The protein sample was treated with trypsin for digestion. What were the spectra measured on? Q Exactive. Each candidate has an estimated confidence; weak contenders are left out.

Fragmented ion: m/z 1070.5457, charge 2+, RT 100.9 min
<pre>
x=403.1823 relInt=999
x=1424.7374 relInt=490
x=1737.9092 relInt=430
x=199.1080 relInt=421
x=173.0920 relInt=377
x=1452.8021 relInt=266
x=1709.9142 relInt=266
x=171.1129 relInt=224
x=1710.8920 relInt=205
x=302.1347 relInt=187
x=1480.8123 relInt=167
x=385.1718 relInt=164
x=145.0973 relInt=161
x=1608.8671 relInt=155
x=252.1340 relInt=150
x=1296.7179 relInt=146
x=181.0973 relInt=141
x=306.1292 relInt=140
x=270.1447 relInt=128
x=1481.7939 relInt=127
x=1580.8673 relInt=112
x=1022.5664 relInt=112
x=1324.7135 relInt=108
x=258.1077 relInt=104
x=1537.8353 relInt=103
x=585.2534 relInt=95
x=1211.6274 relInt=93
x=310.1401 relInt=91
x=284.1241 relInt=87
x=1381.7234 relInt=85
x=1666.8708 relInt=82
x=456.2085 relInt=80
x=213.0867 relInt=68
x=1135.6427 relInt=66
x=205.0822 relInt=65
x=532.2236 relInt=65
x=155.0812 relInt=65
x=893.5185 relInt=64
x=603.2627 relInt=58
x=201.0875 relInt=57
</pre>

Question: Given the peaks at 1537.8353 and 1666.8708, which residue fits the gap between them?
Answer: With a residue mass of 129.0426, glutamate (E) matches the gap of 129.0355.

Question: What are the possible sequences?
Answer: TAETAELPLREIGVQEPTAD
Probability correct: 0.99

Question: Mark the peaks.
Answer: 145.10 is a(2), 155.08 is b(2)-H2O, 171.11 is int(IG), 173.09 is b(2), 181.10 is int(PT-H2O), 199.11 is int(PT), 201.09 is int(AE), 205.08 is y(2), 252.13 is int(PTA-H2O), 258.11 is int(QE), 270.14 is int(PTA), 284.12 is b(3)-H2O, 302.13 is b(3), 306.13 is y(3), 385.17 is b(4)-H2O, 403.18 is b(4), 456.21 is b(5)-H2O, 532.22 is y(5), 585.25 is b(6)-H2O, 603.26 is b(6), 1211.63 is b(11), 1296.72 is a(12), 1324.71 is b(12), 1381.72 is b(13), 1424.74 is y(13), 1452.80 is a(14), 1480.81 is b(14), 1537.84 is y(14), 1580.87 is a(15), 1608.87 is b(15), 1666.87 is y(15), 1709.91 is a(16), 1737.91 is b(16)

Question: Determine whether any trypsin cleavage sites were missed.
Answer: 1; cleavage was missed after R10.

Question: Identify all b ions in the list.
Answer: b2, b3, b4, b6, b11, b12, b13, b14, b15 and b16.

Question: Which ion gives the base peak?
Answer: Assignment for m/z 403.1823: b(4), i.e. the first 4 residues (TAET), charge 1+.